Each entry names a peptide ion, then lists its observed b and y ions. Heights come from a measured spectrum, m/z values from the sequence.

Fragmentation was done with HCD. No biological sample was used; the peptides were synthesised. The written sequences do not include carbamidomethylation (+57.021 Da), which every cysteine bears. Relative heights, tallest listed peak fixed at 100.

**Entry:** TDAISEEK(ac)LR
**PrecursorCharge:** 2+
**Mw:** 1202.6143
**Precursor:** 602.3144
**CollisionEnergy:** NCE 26
#,m/z,relative abundance,assignment
1,175.119,3,y1
2,217.082,24,b2
3,288.119,53,b3
4,401.203,8,b4
5,402.217,2,y6^2
6,458.309,4,y3
7,458.759,2,y7^2
8,488.235,2,b5
9,494.277,1,y8^2
10,587.351,10,y4
11,716.394,14,y5
12,803.426,100,y6
13,916.510,19,y7
14,987.547,16,y8
15,1102.574,2,y9
//

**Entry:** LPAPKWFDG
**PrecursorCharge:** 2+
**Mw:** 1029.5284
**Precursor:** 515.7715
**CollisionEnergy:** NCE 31
#,m/z,relative abundance,assignment
1,191.066,10,y2
2,211.144,25,b2
3,282.181,10,b3
4,338.135,2,y3
5,375.184,16,y6^2
6,410.703,3,y7^2
7,420.742,1,b7^2
8,459.229,100,y8^2
9,478.255,4,b8^2
10,524.214,4,y4
11,652.309,6,y5
12,749.362,86,y6
13,820.399,34,y7
14,840.477,5,b7
15,917.452,20,y8
//

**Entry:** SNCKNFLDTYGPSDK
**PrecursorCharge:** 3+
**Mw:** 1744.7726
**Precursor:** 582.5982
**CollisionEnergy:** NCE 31
#,m/z,relative abundance,assignment
1,147.113,11,y1
2,175.090,10,y3^2
3,262.140,6,y2
4,333.658,8,y6^2
5,349.172,4,y3
6,376.163,8,b6^2
7,446.225,38,y4
8,503.246,92,y5
9,540.743,4,b9^2
10,604.251,10,b5
11,666.309,54,y6
12,751.319,34,b6
13,767.357,39,y7
14,882.384,100,y8
15,979.430,4,b8
16,995.468,12,y9
17,1080.478,4,b9
//

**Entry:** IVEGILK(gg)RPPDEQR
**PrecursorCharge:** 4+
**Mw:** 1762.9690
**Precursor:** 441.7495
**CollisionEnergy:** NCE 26
#,m/z,relative abundance,assignment
1,175.119,3,y1
2,213.160,30,b2
3,303.178,12,y2
4,342.202,2,b3
5,371.180,6,y6^2
6,380.535,4,y8^3
7,399.224,31,b4
8,418.230,47,y9^3
9,432.220,13,y3
10,449.230,51,y7^2
11,455.925,14,y10^3
12,474.932,20,y11^3
13,517.946,31,y12^3
14,547.247,2,y4
15,550.969,65,y13^3
16,570.299,92,y8^2
17,626.841,94,y9^2
18,644.300,4,y5
19,683.383,27,y10^2
20,711.894,100,y11^2
21,741.353,8,y6
22,776.416,34,y12^2
//

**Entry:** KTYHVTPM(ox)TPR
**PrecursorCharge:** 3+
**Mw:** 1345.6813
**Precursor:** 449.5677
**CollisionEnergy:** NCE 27
#,m/z,relative abundance,assignment
1,175.119,4,y1
2,265.640,9,b4^2
3,272.172,6,y2
4,309.157,70,y5^2
5,315.174,12,b5^2
6,359.681,14,y6^2
7,365.698,35,b6^2
8,373.219,9,y3
9,414.224,3,b7^2
10,477.745,13,y8^2
11,487.742,2,b8^2
12,520.255,11,y4
13,530.272,44,b4
14,559.277,5,y9^2
15,609.800,19,y10^2
16,617.308,100,y5
17,629.341,11,b5
18,718.355,30,y6
19,730.388,10,b6
20,817.424,9,y7
21,954.483,1,y8
//

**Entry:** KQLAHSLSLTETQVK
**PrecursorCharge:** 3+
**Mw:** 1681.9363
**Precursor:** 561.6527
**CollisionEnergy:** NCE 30
#,m/z,relative abundance,assignment
1,147.113,51,y1
2,246.181,28,y2
3,289.674,36,b5^2
4,333.190,62,b6^2
5,374.240,11,y3
6,389.732,26,b7^2
7,433.248,38,b8^2
8,441.282,11,b4
9,475.287,30,y4
10,489.790,17,b9^2
11,540.314,11,b10^2
12,578.341,23,b5
13,604.330,36,y5
14,604.835,15,b11^2
15,621.838,19,y11^2
16,655.359,17,b12^2
17,657.357,2,y12^2
18,665.373,17,b6
19,705.378,100,y6
20,713.899,9,y13^2
21,719.388,11,b13^2
22,768.923,17,b14^2
23,777.928,13,y14^2
24,818.462,32,y7
25,865.489,11,b8
26,905.494,94,y8
27,978.573,4,b9
28,1018.578,17,y9
29,1105.610,17,y10
//

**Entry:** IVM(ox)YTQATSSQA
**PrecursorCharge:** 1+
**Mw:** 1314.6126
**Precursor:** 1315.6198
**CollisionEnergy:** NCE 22
#,m/z,relative abundance,assignment
1,360.195,11,b3
2,493.225,3,y5
3,523.258,6,b4
4,564.262,8,y6
5,624.306,18,b5
6,692.321,27,y7
7,752.365,42,b6
8,793.369,19,y8
9,823.402,100,b7
10,924.450,77,b8
11,956.432,13,y9
12,1011.482,31,b9
13,1098.514,19,b10
14,1103.467,18,y10
15,1226.572,33,b11
//

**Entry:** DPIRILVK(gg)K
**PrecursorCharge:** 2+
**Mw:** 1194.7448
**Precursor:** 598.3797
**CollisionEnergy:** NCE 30
#,m/z,relative abundance,assignment
1,147.113,6,y1
2,389.251,10,y2
3,482.272,1,b4
4,488.319,3,y3
5,525.327,2,b8^2
6,540.866,100,y8^2
7,595.356,1,b5
8,601.403,1,y4
9,708.440,4,b6
10,714.487,1,y5
11,807.509,13,b7
12,1049.647,7,b8
//

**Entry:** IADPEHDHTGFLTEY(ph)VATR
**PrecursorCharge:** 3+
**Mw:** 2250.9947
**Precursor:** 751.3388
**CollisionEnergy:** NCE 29
#,m/z,relative abundance,assignment
1,175.119,7,y1
2,185.128,29,b2
3,276.167,8,y2
4,300.155,31,b3
5,347.204,11,y3
6,409.676,2,y6^2
7,446.272,11,y4
8,458.201,4,b8^2
9,460.200,22,y7^2
10,508.725,9,b9^2
11,516.742,4,y8^2
12,526.251,2,b5
13,537.236,16,b10^2
14,590.276,1,y9^2
15,610.770,49,b11^2
16,663.310,3,b6
17,667.312,24,b12^2
18,669.310,3,y11^2
19,689.302,32,y5
20,717.836,7,b13^2
21,737.840,6,y12^2
22,778.337,4,b7
23,782.357,5,b14^2
24,795.353,5,y13^2
25,818.344,36,y6
26,863.883,18,y14^2
27,903.872,5,b15^2
28,915.396,8,b8
29,919.392,100,y7
30,976.931,90,y16^2
31,988.925,1,b17^2
32,1016.443,4,b9
33,1032.476,23,y8
34,1034.444,33,y17^2
35,1069.963,26,y18^2
36,1073.465,4,b10
37,1179.545,6,y9
38,1220.533,8,b11
39,1236.566,12,y10
40,1333.617,5,b12
41,1337.614,4,y11
42,1474.673,3,y12
//

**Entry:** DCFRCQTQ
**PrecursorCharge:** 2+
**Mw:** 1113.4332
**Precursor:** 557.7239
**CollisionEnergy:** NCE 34
#,m/z,relative abundance,assignment
1,147.076,100,y1
2,248.124,57,y2
3,276.065,60,b2
4,370.136,3,b5^2
5,423.133,3,b3
6,434.165,3,b6^2
7,484.689,9,b7^2
8,536.213,3,y4
9,579.234,28,b4
10,692.314,34,y5
11,739.265,21,b5
12,839.383,86,y6
13,867.324,62,b6
14,968.371,34,b7
//

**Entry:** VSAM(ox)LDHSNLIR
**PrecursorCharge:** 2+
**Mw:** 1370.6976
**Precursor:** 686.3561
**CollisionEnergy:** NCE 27
#,m/z,relative abundance,assignment
1,175.119,28,y1
2,187.108,6,b2
3,258.145,9,b3
4,288.203,7,y2
5,370.214,4,y6^2
6,401.287,5,y3
7,405.180,18,b4
8,427.728,3,y7^2
9,484.270,7,y8^2
10,515.330,9,y4
11,518.264,4,b5
12,557.787,36,y9^2
13,593.306,91,y10^2
14,602.362,32,y5
15,633.291,11,b6
16,636.822,100,y11^2
17,739.421,49,y6
18,770.350,10,b7
19,854.448,58,y7
20,857.382,5,b8
21,967.532,40,y8
22,971.425,5,b9
23,1084.509,9,b10
24,1114.567,9,y9
25,1185.604,5,y10
26,1197.593,15,b11
27,1272.636,2,y11
//